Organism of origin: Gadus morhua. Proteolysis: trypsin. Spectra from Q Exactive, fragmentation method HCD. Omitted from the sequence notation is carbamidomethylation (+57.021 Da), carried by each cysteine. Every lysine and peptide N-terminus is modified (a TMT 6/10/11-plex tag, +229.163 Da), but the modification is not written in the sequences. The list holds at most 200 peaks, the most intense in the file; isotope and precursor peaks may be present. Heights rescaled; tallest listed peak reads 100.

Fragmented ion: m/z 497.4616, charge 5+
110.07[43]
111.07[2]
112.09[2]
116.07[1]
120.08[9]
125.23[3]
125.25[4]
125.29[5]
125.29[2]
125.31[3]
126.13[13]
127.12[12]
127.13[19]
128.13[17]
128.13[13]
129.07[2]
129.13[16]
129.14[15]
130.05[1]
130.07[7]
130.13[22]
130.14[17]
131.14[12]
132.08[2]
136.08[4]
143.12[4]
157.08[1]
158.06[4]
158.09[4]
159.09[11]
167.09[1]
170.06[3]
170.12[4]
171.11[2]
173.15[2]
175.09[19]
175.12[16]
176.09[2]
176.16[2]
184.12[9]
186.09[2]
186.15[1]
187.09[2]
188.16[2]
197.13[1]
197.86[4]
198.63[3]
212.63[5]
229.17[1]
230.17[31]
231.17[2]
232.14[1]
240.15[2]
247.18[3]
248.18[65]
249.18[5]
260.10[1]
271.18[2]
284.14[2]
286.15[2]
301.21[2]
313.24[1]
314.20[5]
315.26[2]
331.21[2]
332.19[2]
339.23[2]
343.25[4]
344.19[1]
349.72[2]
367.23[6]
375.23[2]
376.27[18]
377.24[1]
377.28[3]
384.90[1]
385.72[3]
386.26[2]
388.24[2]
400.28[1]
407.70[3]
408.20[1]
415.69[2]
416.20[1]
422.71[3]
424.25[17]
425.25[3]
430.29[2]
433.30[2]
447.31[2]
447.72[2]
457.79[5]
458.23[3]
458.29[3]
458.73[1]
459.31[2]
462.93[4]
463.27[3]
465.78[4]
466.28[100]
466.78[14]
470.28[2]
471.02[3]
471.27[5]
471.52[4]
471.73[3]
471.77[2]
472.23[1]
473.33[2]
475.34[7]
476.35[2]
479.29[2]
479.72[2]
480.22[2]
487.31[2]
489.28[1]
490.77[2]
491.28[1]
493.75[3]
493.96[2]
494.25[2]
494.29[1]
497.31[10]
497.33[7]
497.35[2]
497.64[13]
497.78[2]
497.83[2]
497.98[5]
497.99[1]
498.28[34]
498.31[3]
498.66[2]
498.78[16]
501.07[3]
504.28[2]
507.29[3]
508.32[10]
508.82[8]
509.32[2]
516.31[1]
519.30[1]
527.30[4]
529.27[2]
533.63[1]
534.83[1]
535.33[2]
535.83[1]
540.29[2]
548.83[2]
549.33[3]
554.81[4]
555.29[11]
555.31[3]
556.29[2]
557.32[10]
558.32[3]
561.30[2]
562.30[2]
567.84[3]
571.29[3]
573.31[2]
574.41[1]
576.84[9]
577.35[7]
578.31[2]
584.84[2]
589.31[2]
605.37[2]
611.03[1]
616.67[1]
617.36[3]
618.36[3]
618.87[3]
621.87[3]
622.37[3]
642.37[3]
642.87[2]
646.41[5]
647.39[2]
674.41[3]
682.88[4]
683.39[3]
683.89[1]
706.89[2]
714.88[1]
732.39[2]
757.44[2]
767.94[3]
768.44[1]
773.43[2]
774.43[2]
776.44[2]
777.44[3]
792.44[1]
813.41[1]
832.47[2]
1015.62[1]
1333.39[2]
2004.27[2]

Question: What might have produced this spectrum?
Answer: HGM[Oxidation]WGAGLEM[Oxidation]HTKPWVR
Match confidence: probable
Other possibilities: HGM[Oxidation]W[Oxidation]GAGLEMHTKPWVR - outside chance
Too few site-determining ions to place the modification firmly.

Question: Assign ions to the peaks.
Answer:
110.07 → imm(H)
111.07 → imm(H) isotope
112.09 → imm(R-NH3)
126.13 → tag reporter
127.12 → tag reporter
127.13 → tag reporter
128.13 → tag reporter
128.13 → tag reporter
129.13 → tag reporter
129.14 → tag reporter
130.13 → tag reporter
130.14 → tag reporter
131.14 → tag reporter
158.09 → y_1-NH3
159.09 → imm(W)
175.12 → y_1
184.12 → b_1^2
186.09 → internal GAG
212.63 → b_2^2
230.17 → tag ion
231.17 → tag ion isotope
286.15 → b_3^2
339.23 → a_1
367.23 → b_1
384.90 → y_7^3
407.70 → b_5^2
408.20 → b_5^2 isotope
424.25 → b_2
425.25 → b_2 isotope
457.79 → y_5^2
458.29 → y_5^2 isotope
471.73 → b_7^2
472.23 → b_7^2 isotope
507.29 → b_3-CH4SO
508.32 → y_6^2
508.82 → y_6^2 isotope
509.32 → y_6^2 2nd isotope
533.63 → y_11^3
540.29 → y_4-NH3
557.32 → y_4
558.32 → y_4 isotope
567.84 → y_7-H2O^2
571.29 → b_3
576.84 → y_7^2
577.35 → y_7^2 isotope
682.88 → y_9-CH4SO^2
683.39 → y_9-CH4SO^2 isotope
683.89 → y_9-CH4SO^2 2nd isotope
714.88 → y_9^2
1015.62 → y_6

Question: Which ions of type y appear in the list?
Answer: y1, y4, y5, y6, y7, y9 and y11.

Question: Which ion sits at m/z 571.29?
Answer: Peak m/z 571.29 -> b_3: the first 3 residues (HGM), charge 1+.